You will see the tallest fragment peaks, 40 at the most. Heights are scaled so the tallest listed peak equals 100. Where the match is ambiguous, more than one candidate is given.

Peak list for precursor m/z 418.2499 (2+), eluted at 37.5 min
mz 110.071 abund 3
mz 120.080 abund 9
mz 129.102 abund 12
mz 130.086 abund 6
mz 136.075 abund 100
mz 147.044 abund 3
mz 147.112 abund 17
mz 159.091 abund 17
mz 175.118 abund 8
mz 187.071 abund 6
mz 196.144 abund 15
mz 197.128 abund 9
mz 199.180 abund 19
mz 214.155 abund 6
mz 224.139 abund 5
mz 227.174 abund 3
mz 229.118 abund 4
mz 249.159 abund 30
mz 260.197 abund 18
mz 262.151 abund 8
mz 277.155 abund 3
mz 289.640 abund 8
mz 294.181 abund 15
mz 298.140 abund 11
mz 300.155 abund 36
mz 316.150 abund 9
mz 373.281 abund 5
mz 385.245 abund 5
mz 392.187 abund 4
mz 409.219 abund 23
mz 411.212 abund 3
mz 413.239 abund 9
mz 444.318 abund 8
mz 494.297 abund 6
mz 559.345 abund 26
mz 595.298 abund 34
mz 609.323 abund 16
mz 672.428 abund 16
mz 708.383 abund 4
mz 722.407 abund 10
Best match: YLDALLK (0.99)
Mods: none | Elemental formula: C40H66N8O11 | Mass error: +0.2 ppm | Bond coverage: 6 of 6 | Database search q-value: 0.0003 | Organism: Saccharomyces cerevisiae | Measured neutral mass: 834.485 Da | Order not fixed by the main ion series: none
Marked peaks: 147.112 is y1, 260.197 is y2, 373.281 is y3, 444.318 is y4, 559.345 is y5, 672.428 is y6, 277.155 is b2, 129.102 is y1-H2O, 130.086 is y1-NH3, 249.159 is a2, 187.071 is int. DA, 199.180 is int. LL-CO, 227.174 is int. LL, 229.118 is int. LD, 300.155 is int. LDA, 413.239 is int. LDAL, 136.075 is imm(Y)

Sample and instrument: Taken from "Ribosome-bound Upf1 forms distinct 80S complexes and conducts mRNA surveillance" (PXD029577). The sample analysed here came from Saccharomyces cerevisiae. Conditions of this sample: method: Orbitrap Fusion Lumos, C-terminal FLAG tag dataset. Proteolysis: trypsin.